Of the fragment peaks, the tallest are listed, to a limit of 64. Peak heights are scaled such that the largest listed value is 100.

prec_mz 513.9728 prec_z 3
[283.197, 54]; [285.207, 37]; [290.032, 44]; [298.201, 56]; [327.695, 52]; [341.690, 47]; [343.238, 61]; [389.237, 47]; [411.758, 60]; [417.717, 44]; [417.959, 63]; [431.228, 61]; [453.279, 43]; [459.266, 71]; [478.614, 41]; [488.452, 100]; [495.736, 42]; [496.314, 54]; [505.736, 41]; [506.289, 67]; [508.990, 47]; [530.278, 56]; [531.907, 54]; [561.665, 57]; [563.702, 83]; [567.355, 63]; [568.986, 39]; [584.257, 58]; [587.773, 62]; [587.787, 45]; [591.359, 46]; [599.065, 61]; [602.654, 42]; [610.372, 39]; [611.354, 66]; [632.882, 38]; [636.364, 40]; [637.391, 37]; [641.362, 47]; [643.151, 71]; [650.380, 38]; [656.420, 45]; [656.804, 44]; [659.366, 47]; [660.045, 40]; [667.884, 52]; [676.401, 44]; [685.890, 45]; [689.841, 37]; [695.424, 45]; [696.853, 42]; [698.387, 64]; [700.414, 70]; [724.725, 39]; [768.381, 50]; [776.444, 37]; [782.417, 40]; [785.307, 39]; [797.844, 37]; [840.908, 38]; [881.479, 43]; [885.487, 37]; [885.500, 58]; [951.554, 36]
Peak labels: b(4)-H2O 453.279, y(4) 459.266, b(5)-NH3 567.355, b(11)-H2O^2 610.372, b(6)-H2O 637.391, y(12)-NH3^2 641.362, b(12)-NH3^2 667.884, b(12)^2 676.401, y(6) 700.414, y(8) 885.487
Peptide: QLKTLAGQQIRNVA, highly likely
Theoretical neutral mass: 1538.8893 Da
Intensity explained: 16%
Bond coverage: 4 of 13
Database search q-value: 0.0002
Protein: Aldehyde oxidase 3 (Aox3, G3X982)
Location: 340-353
Taxon: Mus musculus

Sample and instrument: The biological source of the sample is Mus musculus. The peptides were measured without protease digestion. For these measurements the instrument was timsTOF HT.